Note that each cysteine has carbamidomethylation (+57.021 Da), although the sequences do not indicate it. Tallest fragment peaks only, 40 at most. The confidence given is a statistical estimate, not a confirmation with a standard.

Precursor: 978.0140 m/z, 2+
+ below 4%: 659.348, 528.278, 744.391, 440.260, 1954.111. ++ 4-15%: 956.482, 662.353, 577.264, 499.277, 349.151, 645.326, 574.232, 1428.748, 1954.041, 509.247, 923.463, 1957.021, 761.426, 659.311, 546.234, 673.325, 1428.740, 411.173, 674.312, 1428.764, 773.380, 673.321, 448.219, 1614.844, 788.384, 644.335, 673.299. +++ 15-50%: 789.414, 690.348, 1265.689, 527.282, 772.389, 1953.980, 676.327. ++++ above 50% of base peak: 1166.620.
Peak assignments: 349.151 [internal NAY]; 448.219 [internal NAYV]; 527.282 [b5]; 659.348 [y6]; 662.353 [a6]; 673.321 [b6-17]; 690.348 [b6]; 772.389 [b7-17]; 789.414 [b7]; 956.482 [y9]; 1166.620 [y11]; 1265.689 [y12]; 1428.748 [y13]
Call: DLINAYVPIPAEASAWPK
Estimated probability: 0.90
PTMs: none; Elemental formula: C92H139N21O26; Calculated mass: 1954.0200 Da; Explained intensity: 63%; Cleavages seen: 5 of 17; Protein match: SusD/RagB family nutrient-binding outer membrane lipoprotein (D1632_16905, A0A3M7L8W0); Position in protein: 105-122; Protein's organism: Chryseobacterium nematophagum; Stretches of unproven order: D1-A5, P8-I9, P10-E12, A13-K18

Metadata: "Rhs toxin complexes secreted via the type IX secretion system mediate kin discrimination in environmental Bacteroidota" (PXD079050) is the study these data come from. Taxon: Chryseobacterium nematophagum. The sample: material: culture supernatant (secreted proteins); genotype: wild type; time: overnight culture; extract: TCA precipitation. The proteins were cleaved with trypsin. Instrument used: timsTOF HT.